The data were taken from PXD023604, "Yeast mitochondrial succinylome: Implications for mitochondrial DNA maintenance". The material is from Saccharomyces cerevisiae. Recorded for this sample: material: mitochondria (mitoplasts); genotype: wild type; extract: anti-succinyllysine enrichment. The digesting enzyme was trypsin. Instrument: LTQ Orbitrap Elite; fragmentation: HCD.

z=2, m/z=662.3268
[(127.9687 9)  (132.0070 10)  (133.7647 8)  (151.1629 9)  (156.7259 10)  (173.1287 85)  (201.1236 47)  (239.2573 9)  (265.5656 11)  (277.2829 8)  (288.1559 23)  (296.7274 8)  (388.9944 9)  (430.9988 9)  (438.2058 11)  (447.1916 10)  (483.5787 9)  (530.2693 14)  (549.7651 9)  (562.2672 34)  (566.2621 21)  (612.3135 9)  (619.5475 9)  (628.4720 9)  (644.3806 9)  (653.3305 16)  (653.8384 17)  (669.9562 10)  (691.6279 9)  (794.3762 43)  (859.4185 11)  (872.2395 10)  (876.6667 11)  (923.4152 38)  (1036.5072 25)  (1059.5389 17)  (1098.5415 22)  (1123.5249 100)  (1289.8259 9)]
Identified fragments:
ion	m/z
y4	438.2058
y5	566.2621
y6	794.3762
y7	923.4152
y8	1036.5072
y9	1123.5249
y9²⁺	562.2672
b2	201.1236
b3	288.1559
y7-CH4SO	859.4185
y9-CH4SO	1059.5389
y9-CH4SO²⁺	530.2693
a2	173.1287
precursor-H2O²⁺	653.3305
Peptide: SISLEK[Succinyl]QSGM[Oxidation]K, 0.99
Calculated monoisotopic mass: 1322.6388 Da
Explained intensity: 66%
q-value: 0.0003
Protein: Succinate/fumarate mitochondrial transporter (SFC1, P33303)
Residues: 247-257